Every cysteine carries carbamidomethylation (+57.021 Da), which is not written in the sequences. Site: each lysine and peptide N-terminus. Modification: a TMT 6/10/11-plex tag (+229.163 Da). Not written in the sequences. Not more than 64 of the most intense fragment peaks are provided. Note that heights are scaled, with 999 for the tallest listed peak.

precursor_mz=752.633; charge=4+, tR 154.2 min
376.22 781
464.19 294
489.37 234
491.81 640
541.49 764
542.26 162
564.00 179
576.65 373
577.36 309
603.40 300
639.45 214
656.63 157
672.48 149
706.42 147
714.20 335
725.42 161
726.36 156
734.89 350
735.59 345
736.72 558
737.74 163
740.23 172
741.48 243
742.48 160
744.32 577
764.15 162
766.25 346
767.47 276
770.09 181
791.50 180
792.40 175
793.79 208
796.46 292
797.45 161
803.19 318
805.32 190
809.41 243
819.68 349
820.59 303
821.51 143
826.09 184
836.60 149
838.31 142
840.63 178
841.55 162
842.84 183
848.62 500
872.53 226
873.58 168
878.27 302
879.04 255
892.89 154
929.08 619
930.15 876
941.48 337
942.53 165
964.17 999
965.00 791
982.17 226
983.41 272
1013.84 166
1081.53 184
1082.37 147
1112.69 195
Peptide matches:
* YAPSGNYVACGGLDNICSIYNLK: 0.99
Intensity explained: 26%; Backbone bonds with an ion: 9 of 22; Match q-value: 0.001; Residues the ladder does not order: Y1-A2, P3-V8, A9-C10, D14-I16, C17-Y20
Peaks accounted for: 376.22 (y1), 464.19 (b2), 489.37 (y2), 564.00 (y7(2+)), 603.40 (y3), 714.20 (b12(2+)), 734.89 (y10(2+)), 791.50 (y11(2+)), 848.62 (y13(2+)), 941.48 (b16(2+)), 964.17 (y15(2+)), 1081.53 (b8), 1082.37 (b8 13C), 1112.69 (b19-H2O(2+))

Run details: Sample source (organism): Homo sapiens. For digestion, trypsin was used. Setup: Orbitrap Fusion, CID. Low-resolution MS/MS; allow 0.5 m/z on fragment masses.